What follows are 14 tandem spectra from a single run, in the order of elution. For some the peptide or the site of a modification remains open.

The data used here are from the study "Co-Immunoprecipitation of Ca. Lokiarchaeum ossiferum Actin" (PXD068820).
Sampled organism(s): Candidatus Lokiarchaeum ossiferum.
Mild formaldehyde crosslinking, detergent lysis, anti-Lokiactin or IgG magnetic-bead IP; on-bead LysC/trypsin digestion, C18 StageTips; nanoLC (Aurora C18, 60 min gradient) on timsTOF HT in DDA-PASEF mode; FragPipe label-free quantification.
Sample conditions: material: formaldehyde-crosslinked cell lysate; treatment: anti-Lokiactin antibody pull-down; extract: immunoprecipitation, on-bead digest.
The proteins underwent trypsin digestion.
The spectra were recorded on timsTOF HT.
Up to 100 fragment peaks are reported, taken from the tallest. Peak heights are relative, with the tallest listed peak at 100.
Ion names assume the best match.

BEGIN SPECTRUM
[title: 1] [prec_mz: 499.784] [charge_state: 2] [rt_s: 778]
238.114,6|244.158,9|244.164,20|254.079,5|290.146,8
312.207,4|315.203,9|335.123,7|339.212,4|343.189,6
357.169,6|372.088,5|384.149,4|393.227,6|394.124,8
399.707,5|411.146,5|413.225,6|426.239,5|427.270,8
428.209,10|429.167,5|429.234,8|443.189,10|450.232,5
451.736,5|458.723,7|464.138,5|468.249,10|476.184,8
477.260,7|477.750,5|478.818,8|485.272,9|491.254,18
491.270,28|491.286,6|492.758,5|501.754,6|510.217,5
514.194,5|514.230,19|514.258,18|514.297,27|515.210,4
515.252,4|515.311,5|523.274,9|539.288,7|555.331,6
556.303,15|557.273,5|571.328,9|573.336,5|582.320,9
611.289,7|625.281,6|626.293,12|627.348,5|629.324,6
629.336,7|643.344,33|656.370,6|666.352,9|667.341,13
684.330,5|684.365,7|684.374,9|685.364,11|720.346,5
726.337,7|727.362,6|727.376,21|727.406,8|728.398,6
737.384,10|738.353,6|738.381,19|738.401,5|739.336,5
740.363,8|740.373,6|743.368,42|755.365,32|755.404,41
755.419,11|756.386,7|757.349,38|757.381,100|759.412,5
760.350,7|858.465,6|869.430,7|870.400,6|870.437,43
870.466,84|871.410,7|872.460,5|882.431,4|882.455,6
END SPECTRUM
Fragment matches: none made
Proposed peptide: unidentified

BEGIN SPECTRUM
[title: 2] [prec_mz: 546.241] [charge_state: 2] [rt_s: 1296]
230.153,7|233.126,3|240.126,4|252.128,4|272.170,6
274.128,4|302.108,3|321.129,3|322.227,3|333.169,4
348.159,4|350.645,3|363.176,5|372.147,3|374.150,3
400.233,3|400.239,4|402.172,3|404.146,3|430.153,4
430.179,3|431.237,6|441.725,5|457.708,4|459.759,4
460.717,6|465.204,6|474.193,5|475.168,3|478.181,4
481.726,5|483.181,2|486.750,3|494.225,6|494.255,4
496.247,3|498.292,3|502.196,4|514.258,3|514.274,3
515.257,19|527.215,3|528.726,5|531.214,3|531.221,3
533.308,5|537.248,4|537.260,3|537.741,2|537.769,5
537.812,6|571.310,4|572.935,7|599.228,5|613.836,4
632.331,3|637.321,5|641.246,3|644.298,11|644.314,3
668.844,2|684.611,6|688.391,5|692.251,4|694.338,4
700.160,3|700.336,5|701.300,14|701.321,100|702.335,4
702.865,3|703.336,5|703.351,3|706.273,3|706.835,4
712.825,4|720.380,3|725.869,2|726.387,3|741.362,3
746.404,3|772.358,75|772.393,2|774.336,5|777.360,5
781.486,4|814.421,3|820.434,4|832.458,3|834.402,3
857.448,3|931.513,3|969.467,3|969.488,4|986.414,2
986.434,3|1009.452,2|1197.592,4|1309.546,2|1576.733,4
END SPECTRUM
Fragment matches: y2 +PR at 272.170 | y3 +Q at 400.233 | y4 +D at 515.257 | y5 +E at 644.298 | y6 +G at 701.321 | y7 +A at 772.358 | b7 at 692.251
Proposed peptide: N(deam)GFAGEDQPR - 95%

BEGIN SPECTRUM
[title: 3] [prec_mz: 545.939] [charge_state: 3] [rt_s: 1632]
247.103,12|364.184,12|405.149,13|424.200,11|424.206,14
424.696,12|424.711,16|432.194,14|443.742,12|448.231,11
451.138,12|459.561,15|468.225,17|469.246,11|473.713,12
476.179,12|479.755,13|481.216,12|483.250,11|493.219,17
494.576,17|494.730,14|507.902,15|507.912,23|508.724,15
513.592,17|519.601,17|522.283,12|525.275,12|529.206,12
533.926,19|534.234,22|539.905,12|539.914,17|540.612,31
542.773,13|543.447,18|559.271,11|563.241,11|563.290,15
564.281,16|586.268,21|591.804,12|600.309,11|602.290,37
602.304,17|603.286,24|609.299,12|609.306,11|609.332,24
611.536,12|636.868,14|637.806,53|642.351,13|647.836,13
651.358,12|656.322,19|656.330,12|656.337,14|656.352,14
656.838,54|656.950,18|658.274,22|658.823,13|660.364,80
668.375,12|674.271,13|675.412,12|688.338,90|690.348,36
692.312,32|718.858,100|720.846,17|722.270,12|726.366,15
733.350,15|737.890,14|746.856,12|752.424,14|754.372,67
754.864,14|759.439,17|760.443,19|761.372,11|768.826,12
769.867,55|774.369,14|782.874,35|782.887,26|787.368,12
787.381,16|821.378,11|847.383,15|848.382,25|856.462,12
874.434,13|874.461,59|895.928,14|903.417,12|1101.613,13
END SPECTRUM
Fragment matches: y6 at 660.364 | y7 +V at 759.439 | y8 +D at 874.461 | y12^2+ at 690.348 | y13^2+ +G at 718.858 | y14^2+ +A at 754.372 | y15^2+ +G at 782.887 | y6-H2O at 642.351 | y8-H2O at 856.462 | y11-NH3^2+ at 600.309 | y15-NH3^2+ at 774.369
Proposed peptide: AGAGYN(deam)NIDVEAANKK - 50% / AGAGYNN(deam)IDVEAANKK - 40%

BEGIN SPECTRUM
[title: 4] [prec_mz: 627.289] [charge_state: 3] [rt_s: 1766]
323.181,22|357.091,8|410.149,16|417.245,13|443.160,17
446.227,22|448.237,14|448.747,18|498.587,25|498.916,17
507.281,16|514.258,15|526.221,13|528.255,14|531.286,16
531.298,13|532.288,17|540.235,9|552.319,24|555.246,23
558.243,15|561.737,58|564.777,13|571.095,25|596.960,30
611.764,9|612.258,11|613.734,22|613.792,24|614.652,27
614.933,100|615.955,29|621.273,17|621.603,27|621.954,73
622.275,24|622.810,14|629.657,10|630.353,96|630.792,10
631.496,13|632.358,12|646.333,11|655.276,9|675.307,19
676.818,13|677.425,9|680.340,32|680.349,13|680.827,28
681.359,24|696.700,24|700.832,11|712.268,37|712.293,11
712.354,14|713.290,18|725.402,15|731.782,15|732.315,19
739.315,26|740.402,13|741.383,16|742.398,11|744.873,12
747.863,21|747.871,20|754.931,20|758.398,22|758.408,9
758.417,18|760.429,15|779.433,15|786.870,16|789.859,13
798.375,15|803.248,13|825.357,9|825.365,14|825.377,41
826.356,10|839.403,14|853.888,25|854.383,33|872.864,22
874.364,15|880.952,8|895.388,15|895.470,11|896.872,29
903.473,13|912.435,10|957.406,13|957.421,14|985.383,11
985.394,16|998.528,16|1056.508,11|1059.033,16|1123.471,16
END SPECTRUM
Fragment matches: y3 +LER at 417.245 | y4 +N at 531.286 | y5 +V at 630.353 | y6 +Q at 758.417 | y7 +H at 895.470 | y7^2+ at 448.237 | y8^2+ +C(cam) at 528.255 | b5 at 558.243 | b8 +N(-nh3)GI at 825.365 | b9 +C(cam) at 985.394 | b10^2+ +H at 561.737 | b13^2+ +QVN at 732.315 | y4-NH3 at 514.258 | y6-H2O at 740.402 | y6-NH3 at 741.383 | b5-H2O at 540.235 | a9 at 957.406
Proposed peptide: C(cam)SRPGN(-nh3)GIC(cam)HQVNLER - 70% / something else - 30%

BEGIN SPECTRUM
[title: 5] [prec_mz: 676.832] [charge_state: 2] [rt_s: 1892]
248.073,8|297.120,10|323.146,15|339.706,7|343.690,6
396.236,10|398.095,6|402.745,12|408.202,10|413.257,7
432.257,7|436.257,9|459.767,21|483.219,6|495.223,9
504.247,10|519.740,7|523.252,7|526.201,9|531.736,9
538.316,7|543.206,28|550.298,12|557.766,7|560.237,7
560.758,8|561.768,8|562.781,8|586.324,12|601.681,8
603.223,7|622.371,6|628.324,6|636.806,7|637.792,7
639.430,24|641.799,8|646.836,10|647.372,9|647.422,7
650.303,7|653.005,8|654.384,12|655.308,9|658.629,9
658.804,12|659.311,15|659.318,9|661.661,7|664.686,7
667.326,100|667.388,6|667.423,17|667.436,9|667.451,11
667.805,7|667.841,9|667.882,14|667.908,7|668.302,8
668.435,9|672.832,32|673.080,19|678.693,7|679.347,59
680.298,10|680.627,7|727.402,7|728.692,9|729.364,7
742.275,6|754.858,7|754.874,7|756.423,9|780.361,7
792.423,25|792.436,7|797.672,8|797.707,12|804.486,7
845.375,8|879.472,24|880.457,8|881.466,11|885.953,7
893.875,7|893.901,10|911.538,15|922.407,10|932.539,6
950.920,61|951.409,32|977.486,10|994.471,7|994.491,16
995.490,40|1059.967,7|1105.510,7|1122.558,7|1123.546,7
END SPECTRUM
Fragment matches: y4 at 436.257 | y5 +N at 550.298 | y6 +E at 679.347 | y7 +I at 792.423 | y8 +S at 879.472 | y9 +D at 994.491 | y10 +Q at 1122.558 | y10^2+ at 561.768 | b5 at 560.237 | y10-NH3 at 1105.510 | b5-NH3 at 543.206 | b6-H2O at 655.308 | prec-H2O^2+ at 667.326 | prec-NH3^2+ at 667.805 | internal IENF at 504.247 | y9 isotope at 995.490
Proposed peptide: QTQDSIENFAAK picked at isotope +1 - 99%

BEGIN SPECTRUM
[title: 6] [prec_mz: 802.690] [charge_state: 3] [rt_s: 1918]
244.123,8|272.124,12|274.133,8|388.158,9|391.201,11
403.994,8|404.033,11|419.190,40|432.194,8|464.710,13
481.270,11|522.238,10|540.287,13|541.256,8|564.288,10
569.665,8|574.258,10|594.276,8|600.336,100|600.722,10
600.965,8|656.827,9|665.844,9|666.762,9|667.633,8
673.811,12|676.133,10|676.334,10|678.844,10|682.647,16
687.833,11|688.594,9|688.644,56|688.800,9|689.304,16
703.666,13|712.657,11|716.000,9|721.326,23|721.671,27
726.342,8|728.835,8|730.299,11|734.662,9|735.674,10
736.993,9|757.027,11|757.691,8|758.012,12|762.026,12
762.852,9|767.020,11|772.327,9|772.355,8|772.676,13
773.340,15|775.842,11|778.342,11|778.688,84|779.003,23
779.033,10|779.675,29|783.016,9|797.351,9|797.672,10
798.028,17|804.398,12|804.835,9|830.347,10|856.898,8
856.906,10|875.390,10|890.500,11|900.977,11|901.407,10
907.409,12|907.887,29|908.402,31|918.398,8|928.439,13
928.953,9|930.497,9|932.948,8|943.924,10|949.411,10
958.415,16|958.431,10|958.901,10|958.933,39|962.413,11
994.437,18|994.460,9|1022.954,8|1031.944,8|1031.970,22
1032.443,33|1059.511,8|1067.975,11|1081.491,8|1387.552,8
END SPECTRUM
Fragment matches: none made
Proposed peptide: unidentified

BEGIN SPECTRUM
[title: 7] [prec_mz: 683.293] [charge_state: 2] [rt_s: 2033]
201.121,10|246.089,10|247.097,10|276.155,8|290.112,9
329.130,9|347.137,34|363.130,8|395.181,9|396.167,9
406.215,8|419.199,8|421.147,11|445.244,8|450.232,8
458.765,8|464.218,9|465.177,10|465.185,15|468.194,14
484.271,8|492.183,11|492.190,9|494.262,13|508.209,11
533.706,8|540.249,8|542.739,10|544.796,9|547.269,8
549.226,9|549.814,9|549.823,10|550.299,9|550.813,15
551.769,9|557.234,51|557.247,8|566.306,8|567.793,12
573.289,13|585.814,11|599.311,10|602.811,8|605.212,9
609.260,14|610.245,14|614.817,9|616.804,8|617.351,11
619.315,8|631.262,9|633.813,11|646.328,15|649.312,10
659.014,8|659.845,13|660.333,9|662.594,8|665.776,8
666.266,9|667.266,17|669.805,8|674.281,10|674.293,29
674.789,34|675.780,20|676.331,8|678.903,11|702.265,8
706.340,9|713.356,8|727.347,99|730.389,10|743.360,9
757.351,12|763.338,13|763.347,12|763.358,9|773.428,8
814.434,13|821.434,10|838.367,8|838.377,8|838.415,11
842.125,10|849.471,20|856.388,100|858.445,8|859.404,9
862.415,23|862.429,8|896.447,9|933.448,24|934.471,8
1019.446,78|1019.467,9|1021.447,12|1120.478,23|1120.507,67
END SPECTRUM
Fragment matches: y5 at 557.234 | y7 +GI at 727.347 | y8 +E at 856.388 | y9 +Y at 1019.446 | y10 +T at 1120.507 | b2 +MN at 246.089 | b3 +T at 347.137 | y8-H2O at 838.377 | y11-NH3^2+ at 609.260 | b3-H2O at 329.130 | b4-H2O at 492.190 | prec-H2O^2+ at 674.293 | prec-NH3^2+ at 674.789
Proposed peptide: MNTYEGIYGSCK - 85% / something else - 15%

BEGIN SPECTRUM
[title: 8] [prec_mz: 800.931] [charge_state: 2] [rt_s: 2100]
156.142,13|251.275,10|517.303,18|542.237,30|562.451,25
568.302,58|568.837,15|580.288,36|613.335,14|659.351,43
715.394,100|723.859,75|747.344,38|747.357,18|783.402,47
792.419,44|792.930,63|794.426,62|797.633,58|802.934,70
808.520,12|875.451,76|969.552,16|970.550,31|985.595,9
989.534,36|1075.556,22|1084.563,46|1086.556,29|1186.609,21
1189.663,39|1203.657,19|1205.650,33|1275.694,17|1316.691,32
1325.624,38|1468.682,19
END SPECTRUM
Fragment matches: y5 at 517.303 | y7 +DD at 747.357 | y8 +K at 875.451 | y10 +SL at 1075.556 | y12 +IQ at 1316.691 | y13^2+ +L at 715.394 | b6 at 613.335 | b9 +LKD at 969.552 | b10 +D at 1084.563 | y11-NH3 at 1186.609 | prec-NH3^2+ at 792.419
Proposed peptide: NGLIQSLKDDPSVSK - 75% / something else - 25%

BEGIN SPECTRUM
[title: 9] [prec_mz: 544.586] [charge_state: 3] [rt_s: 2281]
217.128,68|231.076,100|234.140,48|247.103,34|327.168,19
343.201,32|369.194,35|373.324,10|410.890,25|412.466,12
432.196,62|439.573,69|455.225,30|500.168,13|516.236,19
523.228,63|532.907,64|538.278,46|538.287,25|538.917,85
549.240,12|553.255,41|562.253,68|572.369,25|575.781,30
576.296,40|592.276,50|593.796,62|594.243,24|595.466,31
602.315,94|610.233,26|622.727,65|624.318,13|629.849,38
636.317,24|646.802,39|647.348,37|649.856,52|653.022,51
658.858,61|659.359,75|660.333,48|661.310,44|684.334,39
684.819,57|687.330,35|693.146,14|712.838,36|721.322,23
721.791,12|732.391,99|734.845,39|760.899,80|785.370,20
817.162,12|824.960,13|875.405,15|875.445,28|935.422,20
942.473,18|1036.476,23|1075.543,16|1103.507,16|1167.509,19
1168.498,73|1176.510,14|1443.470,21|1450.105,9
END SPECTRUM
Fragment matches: none made
Proposed peptide: none found

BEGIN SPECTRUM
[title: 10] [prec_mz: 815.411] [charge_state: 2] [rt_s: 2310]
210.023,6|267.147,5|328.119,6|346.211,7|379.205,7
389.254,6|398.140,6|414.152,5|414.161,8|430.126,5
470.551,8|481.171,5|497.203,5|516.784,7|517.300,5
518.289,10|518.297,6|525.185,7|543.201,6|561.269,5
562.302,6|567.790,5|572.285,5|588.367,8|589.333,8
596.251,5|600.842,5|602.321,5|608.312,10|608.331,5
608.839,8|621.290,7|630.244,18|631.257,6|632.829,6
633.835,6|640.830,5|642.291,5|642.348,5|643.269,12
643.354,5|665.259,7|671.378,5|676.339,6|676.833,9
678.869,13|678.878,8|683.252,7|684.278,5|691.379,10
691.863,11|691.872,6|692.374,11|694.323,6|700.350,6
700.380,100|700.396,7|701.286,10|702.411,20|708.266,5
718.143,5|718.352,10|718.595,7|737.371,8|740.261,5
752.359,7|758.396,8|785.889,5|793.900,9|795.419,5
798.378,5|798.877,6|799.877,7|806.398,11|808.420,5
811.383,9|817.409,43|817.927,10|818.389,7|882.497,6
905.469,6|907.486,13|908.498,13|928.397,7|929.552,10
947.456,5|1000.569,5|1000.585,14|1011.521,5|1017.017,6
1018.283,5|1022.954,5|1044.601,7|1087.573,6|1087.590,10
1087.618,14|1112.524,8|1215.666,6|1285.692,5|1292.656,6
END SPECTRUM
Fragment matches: y3 +AK(carb)K at 389.254 | y4 +E at 518.289 | y5 +A at 589.333 | y6 +L at 702.411 | y8 +NL at 929.552 | y9 +A at 1000.585 | y10 +S at 1087.618 | y11 +Q at 1215.666 | y11^2+ at 608.331 | y13^2+ +PS at 700.380 | b3 +DDP at 328.119 | b5 +SQ at 543.201 | b6 +S at 630.244 | b7 +A at 701.286 | b9 +NL at 928.397 | b11 +LA at 1112.524 | y12-NH3 at 1285.692 | y13-H2O^2+ at 691.379 | y13-NH3^2+ at 691.872 | b5-H2O at 525.185 | b7-H2O at 683.252 | prec-H2O^2+ at 806.398
Proposed peptide: DDPSQSANLLAEAK(carb)K - 55% / DDPSQSANLLAEAKK(carb) - 35%

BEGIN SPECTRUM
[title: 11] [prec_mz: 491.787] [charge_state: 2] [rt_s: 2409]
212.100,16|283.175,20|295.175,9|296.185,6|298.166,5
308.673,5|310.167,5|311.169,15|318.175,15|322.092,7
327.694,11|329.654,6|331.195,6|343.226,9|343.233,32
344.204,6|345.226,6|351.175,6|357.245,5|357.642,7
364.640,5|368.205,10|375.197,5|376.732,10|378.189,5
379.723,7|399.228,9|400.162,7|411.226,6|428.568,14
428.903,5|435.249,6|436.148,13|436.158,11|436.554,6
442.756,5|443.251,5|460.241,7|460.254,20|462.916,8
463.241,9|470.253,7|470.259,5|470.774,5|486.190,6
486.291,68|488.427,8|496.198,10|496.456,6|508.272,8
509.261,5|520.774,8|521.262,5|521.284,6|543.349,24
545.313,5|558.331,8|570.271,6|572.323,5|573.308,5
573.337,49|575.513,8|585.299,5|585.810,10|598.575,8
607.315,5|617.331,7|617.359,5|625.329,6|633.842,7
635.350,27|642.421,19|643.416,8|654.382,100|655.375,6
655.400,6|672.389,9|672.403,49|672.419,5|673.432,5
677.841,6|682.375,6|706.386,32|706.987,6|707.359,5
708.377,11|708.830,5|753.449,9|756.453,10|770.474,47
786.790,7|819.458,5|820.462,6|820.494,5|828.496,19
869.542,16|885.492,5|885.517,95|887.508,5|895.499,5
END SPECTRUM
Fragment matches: y3 +LGR at 345.226 | y4 +D at 460.254 | y5 +L at 573.337 | y6 +V at 672.403 | y8 +GV at 828.496 | y9 +G at 885.517 | b3 +PGG at 212.100 | b4 +V at 311.169 | y6-NH3 at 655.375 | a4 at 283.175 | internal LDLG at 399.228
Proposed peptide: PGGVVLDLGR - 99%

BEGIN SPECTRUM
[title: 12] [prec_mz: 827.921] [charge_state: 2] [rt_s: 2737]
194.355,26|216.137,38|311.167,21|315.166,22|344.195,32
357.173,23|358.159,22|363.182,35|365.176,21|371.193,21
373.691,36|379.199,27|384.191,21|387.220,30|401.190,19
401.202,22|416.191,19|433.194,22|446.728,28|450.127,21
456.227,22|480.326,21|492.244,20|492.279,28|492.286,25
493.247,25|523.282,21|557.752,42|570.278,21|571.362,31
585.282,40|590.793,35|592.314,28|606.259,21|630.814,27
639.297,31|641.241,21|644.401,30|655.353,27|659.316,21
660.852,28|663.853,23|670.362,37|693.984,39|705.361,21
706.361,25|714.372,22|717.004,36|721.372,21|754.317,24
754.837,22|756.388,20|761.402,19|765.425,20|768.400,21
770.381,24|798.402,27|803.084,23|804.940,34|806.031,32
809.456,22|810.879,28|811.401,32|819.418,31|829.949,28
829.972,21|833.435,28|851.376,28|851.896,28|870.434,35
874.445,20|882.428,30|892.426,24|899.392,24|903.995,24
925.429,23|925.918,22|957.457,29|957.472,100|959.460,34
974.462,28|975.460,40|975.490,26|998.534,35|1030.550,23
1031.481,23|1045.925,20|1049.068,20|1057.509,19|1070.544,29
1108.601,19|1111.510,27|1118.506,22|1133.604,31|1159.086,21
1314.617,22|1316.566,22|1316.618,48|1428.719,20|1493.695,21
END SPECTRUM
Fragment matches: y3 +MTK at 379.199 | y4 +I at 492.286 | y5 +Y at 655.353 | y6 +T at 756.388 | y7 +N at 870.434 | y8 +S at 957.472 | y9 +I at 1070.544 | y11 +ED at 1314.617 | y12^2+ +I at 714.372 | b5 at 585.282 | y12-H2O^2+ at 705.361 | b8-NH3 at 882.428 | prec-NH3^2+ at 819.418
Proposed peptide: VQIEDISNTYIMTK - 99%

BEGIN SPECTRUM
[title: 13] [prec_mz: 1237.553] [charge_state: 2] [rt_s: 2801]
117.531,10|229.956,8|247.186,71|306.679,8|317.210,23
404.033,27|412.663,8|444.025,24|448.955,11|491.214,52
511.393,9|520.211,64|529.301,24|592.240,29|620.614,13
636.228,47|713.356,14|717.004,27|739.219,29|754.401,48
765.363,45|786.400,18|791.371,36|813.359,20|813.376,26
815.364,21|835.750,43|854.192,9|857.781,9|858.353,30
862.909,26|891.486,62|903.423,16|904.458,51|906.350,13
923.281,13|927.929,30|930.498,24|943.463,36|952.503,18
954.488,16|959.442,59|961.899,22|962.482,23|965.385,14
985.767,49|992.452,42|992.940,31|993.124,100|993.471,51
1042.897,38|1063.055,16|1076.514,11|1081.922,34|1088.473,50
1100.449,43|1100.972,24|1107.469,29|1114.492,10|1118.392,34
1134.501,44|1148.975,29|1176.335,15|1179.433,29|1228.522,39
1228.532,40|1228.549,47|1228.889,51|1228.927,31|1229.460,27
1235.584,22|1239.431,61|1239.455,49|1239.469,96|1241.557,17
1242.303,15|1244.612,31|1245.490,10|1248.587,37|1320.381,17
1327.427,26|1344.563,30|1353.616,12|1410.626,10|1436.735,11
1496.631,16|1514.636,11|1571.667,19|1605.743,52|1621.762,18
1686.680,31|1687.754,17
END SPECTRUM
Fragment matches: y5 at 529.301 | y7 +PQ at 754.401 | y11 at 1228.532 | y14 +NGD at 1514.636 | y15 +G at 1571.667 | y19^2+ at 992.452 | y21^2+ +DD at 1107.469 | b4 at 491.214 | y14-H2O at 1496.631 | b11-NH3 at 1114.492 | b12-H2O at 1228.549 | b13-NH3 at 1344.563
Proposed peptide: IFDDIGELGNGDN(deam)EDDPQPDAVK - 40% / IFDDIGELGN(deam)GDNEDDPQPDAVK - 10% / something else - 50%

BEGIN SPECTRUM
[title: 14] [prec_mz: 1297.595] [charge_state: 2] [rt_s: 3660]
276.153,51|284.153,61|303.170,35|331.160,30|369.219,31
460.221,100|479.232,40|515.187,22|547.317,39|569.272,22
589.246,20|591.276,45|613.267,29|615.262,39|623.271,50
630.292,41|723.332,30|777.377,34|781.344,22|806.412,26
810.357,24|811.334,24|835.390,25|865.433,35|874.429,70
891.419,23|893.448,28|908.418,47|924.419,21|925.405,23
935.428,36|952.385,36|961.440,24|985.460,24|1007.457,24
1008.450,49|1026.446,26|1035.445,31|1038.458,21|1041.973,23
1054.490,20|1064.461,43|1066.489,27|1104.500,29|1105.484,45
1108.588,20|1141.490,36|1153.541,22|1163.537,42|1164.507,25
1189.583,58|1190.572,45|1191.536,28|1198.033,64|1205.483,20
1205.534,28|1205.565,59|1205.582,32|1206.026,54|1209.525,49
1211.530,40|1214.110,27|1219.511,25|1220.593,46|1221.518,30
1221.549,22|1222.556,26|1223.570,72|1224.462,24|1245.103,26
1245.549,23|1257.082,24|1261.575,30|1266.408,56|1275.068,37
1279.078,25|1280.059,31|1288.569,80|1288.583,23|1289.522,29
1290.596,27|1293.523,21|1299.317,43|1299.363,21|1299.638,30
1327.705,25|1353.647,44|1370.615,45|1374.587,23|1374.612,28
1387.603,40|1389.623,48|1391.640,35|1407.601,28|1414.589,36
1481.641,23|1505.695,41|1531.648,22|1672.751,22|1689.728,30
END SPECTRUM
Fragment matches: y2 +EK at 276.153 | y4 +EW at 591.276 | y6 +SV at 777.377 | y10 at 1189.583 | y18^2+ at 1104.500 | b7 at 811.334 | b8 +I at 924.419 | b9 +N at 1038.458 | y21-NH3^2+ at 1245.549 | b4-H2O at 369.219 | b6-H2O at 630.292 | b12-H2O at 1387.603 | prec-H2O^2+ at 1288.583
Proposed peptide: SVSLTC(cam)M(diox)INGFYPSDISVEWEK - 40% / something else - 60%